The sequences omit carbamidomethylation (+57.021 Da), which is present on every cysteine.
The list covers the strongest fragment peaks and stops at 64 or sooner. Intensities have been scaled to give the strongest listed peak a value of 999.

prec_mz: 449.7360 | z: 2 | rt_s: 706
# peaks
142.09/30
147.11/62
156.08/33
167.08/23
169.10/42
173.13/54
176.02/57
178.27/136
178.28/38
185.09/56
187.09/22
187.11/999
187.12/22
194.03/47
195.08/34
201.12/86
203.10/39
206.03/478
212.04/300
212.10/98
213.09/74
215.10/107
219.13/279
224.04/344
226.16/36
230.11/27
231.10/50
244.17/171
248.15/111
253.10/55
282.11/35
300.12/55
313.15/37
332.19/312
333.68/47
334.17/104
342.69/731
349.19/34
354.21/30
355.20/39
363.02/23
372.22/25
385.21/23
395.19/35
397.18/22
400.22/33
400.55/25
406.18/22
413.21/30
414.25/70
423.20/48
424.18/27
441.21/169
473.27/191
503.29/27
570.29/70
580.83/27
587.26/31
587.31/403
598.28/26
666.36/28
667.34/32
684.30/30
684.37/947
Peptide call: DVPNTQPK
Confidence: 99%
Other contenders: none
Modifications: none | Error: +2.1 ppm | Bonds covered: 6 of 7 | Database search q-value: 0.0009 | Protein: Melanoma-associated antigen D1 (MAGED1, Q9Y5V3) | Protein positions: 102-109 | Taxon: Homo sapiens | Residues the ladder does not order: D1-V2
Assigned peaks: 147.11 is y1 +K; 244.17 is y2 +P; 372.22 is y3 +Q; 473.27 is y4 +T; 587.31 is y5 +N; 684.37 is y6 +P; 342.69 is y6²⁺; 215.10 is b2 +DV; 226.16 is y2-H2O; 354.21 is y3-H2O; 355.20 is y3-NH3; 570.29 is y5-NH3; 666.36 is y6-H2O; 667.34 is y6-NH3; 333.68 is y6-H2O²⁺; 334.17 is y6-NH3²⁺; 187.11 is a2; 212.10 is int PN; 230.11 is int TQ; 313.15 is int PNT; 441.21 is int PNTQ

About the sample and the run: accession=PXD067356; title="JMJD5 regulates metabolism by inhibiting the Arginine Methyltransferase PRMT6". Species listed for the study: Homo sapiens and Mus musculus. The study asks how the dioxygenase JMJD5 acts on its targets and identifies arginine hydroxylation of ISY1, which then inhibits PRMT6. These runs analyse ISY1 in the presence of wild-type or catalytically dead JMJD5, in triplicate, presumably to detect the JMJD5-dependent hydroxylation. The peptides result from digestion with trypsin. Which instrument and fragmentation? Orbitrap Fusion Lumos and HCD.